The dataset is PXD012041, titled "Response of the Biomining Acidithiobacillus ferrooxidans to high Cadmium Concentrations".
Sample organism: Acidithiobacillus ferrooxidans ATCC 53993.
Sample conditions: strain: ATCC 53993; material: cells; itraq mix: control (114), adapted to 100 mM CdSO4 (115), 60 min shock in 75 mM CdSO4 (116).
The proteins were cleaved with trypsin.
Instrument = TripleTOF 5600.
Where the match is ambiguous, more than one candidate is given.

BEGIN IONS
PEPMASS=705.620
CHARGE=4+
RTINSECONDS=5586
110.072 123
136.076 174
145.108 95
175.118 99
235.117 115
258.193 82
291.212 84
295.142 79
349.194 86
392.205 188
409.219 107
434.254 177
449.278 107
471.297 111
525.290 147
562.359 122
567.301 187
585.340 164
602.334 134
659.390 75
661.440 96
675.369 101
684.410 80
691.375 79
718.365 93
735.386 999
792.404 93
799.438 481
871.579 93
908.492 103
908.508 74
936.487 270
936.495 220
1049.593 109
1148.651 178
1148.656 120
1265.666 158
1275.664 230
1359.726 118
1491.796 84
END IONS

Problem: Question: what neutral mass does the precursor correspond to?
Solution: Neutral mass: 2818.451 Da; formula: (m/z − 1.00728) × 4.

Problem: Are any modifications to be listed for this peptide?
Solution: Yes - an iTRAQ 4-plex tag on the N-terminus.

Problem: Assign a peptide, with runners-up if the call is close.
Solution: [iTRAQ4plex]-IVNGGVDHLVQTNESTYIPAGTPHR
How sure: very strong, 99%
Alternatives: none close

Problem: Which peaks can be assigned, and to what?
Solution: 110.072 H immonium | 136.076 Y immonium | 145.108 tag ion | 175.118 y1 | 235.117 internal PH | 258.193 b1 | 392.205 y3-17 | 471.297 b3 | 525.290 b9^2+ | 567.301 y5 | 585.340 b5 | 684.410 b6 | 718.365 y7-17 | 735.386 y7 | 799.438 b7 | 936.495 b8 | 1049.593 b9 | 1148.656 b10 | 1359.726 b12-18 | 1491.796 b13

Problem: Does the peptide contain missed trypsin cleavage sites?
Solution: Zero.

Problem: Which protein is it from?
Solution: mannose-1-phosphate guanylyltransferase (DN052_12660, A0A2W1K0Z2), residues 419 to 443.